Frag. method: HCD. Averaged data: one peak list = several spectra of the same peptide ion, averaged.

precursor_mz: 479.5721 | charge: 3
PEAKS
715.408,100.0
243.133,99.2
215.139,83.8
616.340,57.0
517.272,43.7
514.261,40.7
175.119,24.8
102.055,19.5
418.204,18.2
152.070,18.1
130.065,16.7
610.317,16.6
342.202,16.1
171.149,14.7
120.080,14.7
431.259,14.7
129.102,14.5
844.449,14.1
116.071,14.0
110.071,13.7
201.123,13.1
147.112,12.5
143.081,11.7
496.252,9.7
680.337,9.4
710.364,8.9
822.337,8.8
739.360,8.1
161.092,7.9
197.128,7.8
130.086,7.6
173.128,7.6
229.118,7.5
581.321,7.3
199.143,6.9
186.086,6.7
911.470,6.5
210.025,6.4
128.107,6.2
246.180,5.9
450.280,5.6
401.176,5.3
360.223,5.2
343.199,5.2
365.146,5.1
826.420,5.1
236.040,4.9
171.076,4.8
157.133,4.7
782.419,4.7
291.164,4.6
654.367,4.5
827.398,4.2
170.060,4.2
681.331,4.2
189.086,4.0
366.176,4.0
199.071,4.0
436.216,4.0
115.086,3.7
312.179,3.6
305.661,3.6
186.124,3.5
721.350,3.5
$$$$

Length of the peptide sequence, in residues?
Residue count: 12.

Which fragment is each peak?
102.055 a1, 129.102 y1-H2O, 130.086 y1-NH3, 147.112 y1, 246.180 y2, 305.661 y5 2+, 343.199 y3-NH3, 360.223 y3, 431.259 y4, 496.252 b4-H2O, 514.261 b4, 610.317 y5, 680.337 b6-H2O, 681.331 b6-H2O isotope, 721.350 y6-H2O, 739.360 y6

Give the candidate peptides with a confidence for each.
ERLDPSEY[Oxidation]ANVK
Chance of being right: 99%
Alternative assignments: n/a